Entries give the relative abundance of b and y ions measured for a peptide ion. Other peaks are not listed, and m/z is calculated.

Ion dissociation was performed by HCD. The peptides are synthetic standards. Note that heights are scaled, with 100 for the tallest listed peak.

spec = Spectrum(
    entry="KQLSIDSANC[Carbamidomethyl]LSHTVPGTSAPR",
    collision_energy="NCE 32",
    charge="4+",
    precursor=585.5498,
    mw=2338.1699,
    mzs=np.array([175.119,257.161,266.148,272.172,343.185,370.245,386.714,422.232,430.241,457.277,479.254,511.773,531.289,552.270,552.279,555.289,559.269,570.361,588.310,611.831,659.327,666.330,685.363,691.846,722.360,727.856,748.867,772.420,778.380,784.431,827.902,827.914,843.457,885.479,957.500,1022.538,1109.570,1317.647]),
    intensities=np.array([5,3,1,12,60,9,3,3,27,14,2,2,18,1,1,2,4,9,42,3,1,1,100,5,1,8,13,13,24,7,11,11,10,6,4,2,3,2]),
    label=["y1","b2","y5 2+","y2","y7 2+","b3","b7 2+","b8 2+","y4","b4","b9 2+","y10 2+","y5","y16 3+","b15 3+","y11 2+","b10 2+","b5","y6","y12 2+","b12 2+","b19 3+","y7","y13 2+","b21 3+","b13 2+","y14 2+","b7","b14 2+","y8","y16 2+","b15 2+","b8","y9","b9","y10","y11","b12"]
)

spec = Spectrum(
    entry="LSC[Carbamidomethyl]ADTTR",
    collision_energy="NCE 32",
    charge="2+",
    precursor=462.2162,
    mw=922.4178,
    mzs=np.array([175.119,201.123,276.167,361.154,362.158,377.214,405.674,492.241,563.278,723.309,810.341]),
    intensities=np.array([17,20,2,2,19,33,4,40,76,88,100]),
    label=["y1","b2","y2","b3","y6 2+","y3","y7 2+","y4","y5","y6","y7"]
)

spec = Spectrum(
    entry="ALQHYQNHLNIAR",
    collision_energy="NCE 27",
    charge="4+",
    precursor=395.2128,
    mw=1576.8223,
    mzs=np.array([175.119,185.128,246.156,293.687,313.187,359.240,362.217,419.238,422.555,450.246,465.241,473.283,483.267,496.738,502.936,564.799,586.367,610.302,633.329,697.358,723.426,837.469,855.411,965.528,1128.591]),
    intensities=np.array([18,15,12,2,1,18,17,13,44,2,8,100,10,2,34,72,53,1,65,2,10,12,2,9,4]),
    label=["y1","b2","y2","y5 2+","b3","y3","y6 2+","y7 2+","y10 3+","b4","y11 3+","y4","y8 2+","b8 2+","y12 3+","y9 2+","y5","b10 2+","y10 2+","y11 2+","y6","y7","b7","y8","y9"]
)

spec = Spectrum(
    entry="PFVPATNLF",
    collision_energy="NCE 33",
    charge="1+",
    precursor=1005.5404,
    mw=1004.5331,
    mzs=np.array([166.086,245.128,279.170,344.197,441.250,494.261,512.287,565.298,613.334,662.351,727.377,761.419,840.461]),
    intensities=np.array([3,66,7,35,10,6,8,4,8,100,7,10,10]),
    label=["y1","b2","y2","b3","b4","y4","b5","y5","b6","y6","b7","y7","b8"]
)

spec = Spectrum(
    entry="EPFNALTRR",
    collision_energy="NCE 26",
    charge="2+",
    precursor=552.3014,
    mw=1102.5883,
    mzs=np.array([175.119,227.103,432.268,439.254,487.780,545.352,559.251,616.389,730.432,877.500,929.484]),
    intensities=np.array([8,1,1,6,100,2,1,2,1,1,7]),
    label=["y1","b2","y3","y7 2+","y8 2+","y4","b5","y5","y6","y7","b8"]
)

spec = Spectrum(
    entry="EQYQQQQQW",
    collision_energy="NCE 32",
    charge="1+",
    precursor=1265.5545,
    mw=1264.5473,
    mzs=np.array([205.097,258.108,333.156,421.172,549.230,677.289,805.348,933.406]),
    intensities=np.array([24,100,53,38,61,67,61,24]),
    label=["y1","b2","y2","b3","b4","b5","b6","b7"]
)

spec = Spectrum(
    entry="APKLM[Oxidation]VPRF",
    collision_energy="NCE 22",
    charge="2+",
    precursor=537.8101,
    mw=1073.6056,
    mzs=np.array([166.086,169.097,297.192,410.276,419.240,453.765,455.271,502.292,518.309,557.312,656.380,665.344,778.428,906.523]),
    intensities=np.array([17,7,15,12,12,100,5,56,7,5,8,21,30,19]),
    label=["y1","b2","b3","b4","y3","y7 2+","b8 2+","y8 2+","y4","b5","b6","y5","y6","y7"]
)

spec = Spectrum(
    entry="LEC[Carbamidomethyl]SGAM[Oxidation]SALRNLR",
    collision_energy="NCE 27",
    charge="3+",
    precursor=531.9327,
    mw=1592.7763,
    mzs=np.array([175.119,243.134,371.738,402.246,403.165,415.254,488.771,490.197,524.290,552.801,596.317,676.332,740.853]),
    intensities=np.array([1,18,1,1,4,1,2,1,3,15,32,100,22]),
    label=["y1","b2","y6 2+","y3","b3","y7 2+","y8 2+","b4","y9 2+","y10 2+","y11 2+","y12 2+","y13 2+"]
)

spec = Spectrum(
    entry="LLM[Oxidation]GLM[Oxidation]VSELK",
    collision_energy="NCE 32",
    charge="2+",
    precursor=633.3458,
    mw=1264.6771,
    mzs=np.array([147.113,227.175,260.197,374.211,389.239,431.232,476.271,520.262,575.340,576.804,722.375,835.459,892.481,1039.516,1152.600]),
    intensities=np.array([28,49,34,11,5,9,31,64,31,34,52,11,100,75,9]),
    label=["y1","b2","y2","b3","y3","b4","y4","y9 2+","y5","y10 2+","y6","y7","y8","y9","y10"]
)